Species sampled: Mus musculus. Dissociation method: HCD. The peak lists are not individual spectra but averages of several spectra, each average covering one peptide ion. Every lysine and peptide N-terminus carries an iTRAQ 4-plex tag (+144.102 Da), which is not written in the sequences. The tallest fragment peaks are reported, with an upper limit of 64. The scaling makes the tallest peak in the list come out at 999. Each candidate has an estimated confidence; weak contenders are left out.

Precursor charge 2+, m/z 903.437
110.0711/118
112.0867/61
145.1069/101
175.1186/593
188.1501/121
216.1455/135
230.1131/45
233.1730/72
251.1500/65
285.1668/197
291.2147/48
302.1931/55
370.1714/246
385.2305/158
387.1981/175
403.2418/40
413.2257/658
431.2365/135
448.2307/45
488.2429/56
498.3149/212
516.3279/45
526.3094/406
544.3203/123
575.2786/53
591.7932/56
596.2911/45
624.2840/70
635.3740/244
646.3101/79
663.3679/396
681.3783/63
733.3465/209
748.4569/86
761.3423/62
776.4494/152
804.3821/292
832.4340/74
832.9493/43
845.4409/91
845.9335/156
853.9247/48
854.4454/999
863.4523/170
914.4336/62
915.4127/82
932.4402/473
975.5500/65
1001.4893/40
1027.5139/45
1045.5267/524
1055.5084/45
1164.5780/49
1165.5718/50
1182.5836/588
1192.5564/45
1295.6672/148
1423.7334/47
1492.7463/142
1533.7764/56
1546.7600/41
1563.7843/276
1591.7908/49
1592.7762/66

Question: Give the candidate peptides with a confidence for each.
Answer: AS[Phospho]QLHLQASASTPDR
Posterior probability: 0.99
Runners-up: none in contention

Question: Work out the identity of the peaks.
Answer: 110.0711: Imm-H; 112.0867: Imm-R-NH3; 145.1069: whole tag; 175.1186: y1; 188.1501: a1; 216.1455: b1; 230.1131: internal ASA; 251.1500: internal LH; 285.1668: b2-H3PO4; 370.1714: y3-NH3; 387.1981: y3; 413.2257: b3-H3PO4; 488.2429: y4; 526.3094: b4-H3PO4; 575.2786: y5; 591.7932: y11++; 596.2911: a4; 624.2840: b4; 646.3101: y6; 663.3679: b5-H3PO4; 733.3465: y7; 761.3423: b5; 776.4494: b6-H3PO4; 804.3821: y8; 854.4454: p-H3PO4++; 914.4336: y9-H2O; 915.4127: y9-NH3; 932.4402: y9; 975.5500: b8-H3PO4; 1027.5139: y10-H2O; 1045.5267: y10; 1055.5084: b8-H2O; 1164.5780: y11-H2O; 1165.5718: y11-H2O M+1; 1182.5836: y11; 1295.6672: y12; 1423.7334: y13; 1492.7463: y14-H3PO4; 1533.7764: b14-H3PO4

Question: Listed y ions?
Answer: y1, y3, y4, y5, y6, y7, y8, y9, y10, y11, y12 and y13.

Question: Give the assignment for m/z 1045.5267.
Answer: The ion observed at m/z 1045.5267 is y10. It represents the last 10 residues (LQASASTPDR), charge 1+.

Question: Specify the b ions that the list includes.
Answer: b1, b4 and b5.